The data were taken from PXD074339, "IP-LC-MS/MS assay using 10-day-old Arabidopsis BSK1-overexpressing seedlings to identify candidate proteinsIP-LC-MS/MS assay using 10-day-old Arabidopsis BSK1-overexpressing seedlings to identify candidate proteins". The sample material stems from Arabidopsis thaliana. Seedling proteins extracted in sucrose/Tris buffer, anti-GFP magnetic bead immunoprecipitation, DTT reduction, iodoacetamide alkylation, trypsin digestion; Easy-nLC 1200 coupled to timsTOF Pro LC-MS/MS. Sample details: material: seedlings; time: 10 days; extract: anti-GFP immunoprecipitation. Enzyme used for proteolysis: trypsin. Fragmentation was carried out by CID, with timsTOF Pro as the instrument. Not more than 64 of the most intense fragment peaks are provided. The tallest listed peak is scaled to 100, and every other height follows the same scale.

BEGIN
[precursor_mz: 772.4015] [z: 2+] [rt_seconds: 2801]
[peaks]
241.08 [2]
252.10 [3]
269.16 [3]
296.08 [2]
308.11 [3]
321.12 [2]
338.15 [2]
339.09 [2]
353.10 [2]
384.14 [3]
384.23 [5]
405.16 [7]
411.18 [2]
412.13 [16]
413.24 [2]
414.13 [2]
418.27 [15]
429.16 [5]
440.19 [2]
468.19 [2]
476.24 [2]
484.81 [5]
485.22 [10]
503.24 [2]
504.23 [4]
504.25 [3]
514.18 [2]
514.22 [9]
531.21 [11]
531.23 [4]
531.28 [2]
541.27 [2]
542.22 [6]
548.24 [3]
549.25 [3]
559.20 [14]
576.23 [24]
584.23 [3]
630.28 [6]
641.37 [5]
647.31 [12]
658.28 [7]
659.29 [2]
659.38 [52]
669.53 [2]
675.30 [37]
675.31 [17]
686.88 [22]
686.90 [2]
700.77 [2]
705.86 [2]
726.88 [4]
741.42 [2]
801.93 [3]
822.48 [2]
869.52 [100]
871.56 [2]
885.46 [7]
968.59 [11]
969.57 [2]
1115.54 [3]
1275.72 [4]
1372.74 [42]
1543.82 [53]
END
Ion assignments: 418.27: y4; 659.38: y7; 869.52: y9; 968.59: y10; 484.81: y10++; 1372.74: y13; 686.88: y13++; 429.16: b3; 576.23: b4; 675.30: b5; 641.37: y7-H2O; 252.10: b2-NH3; 412.13: b3-NH3; 559.20: b4-NH3; 658.28: b5-NH3; 548.24: a4; 1543.82: parent; 308.11: int. C[Carbamidomethyl]F; 405.16: int. PC[Carbamidomethyl]F
Proposed peptide: [Carbamidomethyl]-NPC[Carbamidomethyl]FVPIPGSGLTK
Match probability: 0.35
Precursor neutral mass: 1542.788 Da